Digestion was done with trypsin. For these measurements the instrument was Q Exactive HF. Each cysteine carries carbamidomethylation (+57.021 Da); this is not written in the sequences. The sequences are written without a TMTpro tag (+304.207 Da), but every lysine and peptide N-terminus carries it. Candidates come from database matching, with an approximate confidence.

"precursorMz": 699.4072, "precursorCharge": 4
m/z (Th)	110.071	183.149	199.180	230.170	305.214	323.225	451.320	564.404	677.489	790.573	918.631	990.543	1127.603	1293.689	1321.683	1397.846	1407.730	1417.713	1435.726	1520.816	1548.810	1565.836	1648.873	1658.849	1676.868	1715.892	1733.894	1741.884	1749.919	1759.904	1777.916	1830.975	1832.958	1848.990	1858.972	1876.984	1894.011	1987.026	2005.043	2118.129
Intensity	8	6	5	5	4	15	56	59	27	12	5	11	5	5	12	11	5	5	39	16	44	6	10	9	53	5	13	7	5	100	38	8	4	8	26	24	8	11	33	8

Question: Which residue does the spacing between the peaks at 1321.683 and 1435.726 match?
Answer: It works out to 114.043, which fits asparagine (N) (residue mass 114.043).

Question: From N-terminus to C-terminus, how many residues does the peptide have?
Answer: 20 amino acid residues.

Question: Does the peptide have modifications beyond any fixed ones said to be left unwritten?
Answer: No modifications to list.

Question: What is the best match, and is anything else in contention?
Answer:
1) PLATSTDHGHNLQTVQLLIK | 99%

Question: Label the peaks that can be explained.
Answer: 451.320 = y1, 564.404 = y2, 677.489 = y3, 790.573 = y4, 918.631 = y5, 990.543 = b7, 1127.603 = b8, 1321.683 = b10, 1435.726 = b11, 1548.810 = b12, 1676.868 = b13, 1777.916 = b14, 1876.984 = b15, 2005.043 = b16, 2118.129 = b17, 1417.713 = b11-H2O, 1658.849 = b13-H2O, 1759.904 = b14-H2O, 1858.972 = b15-H2O, 1987.026 = b16-H2O, 1293.689 = a10, 1407.730 = a11, 1520.816 = a12, 1648.873 = a13, 1749.919 = a14, 1848.990 = a15, 110.071 = imm. H, 305.214 = intact tag

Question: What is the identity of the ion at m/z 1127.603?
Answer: mz=1127.603; ion=b8; description=the first 8 residues (PLATSTDH), charge 1+

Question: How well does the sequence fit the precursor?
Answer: The error is 0.0 ppm, given a calculated m/z of 699.4072.

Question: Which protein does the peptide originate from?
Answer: Spectrin beta chain (Sptbn1, A6JQC5), residues 1506 to 1525.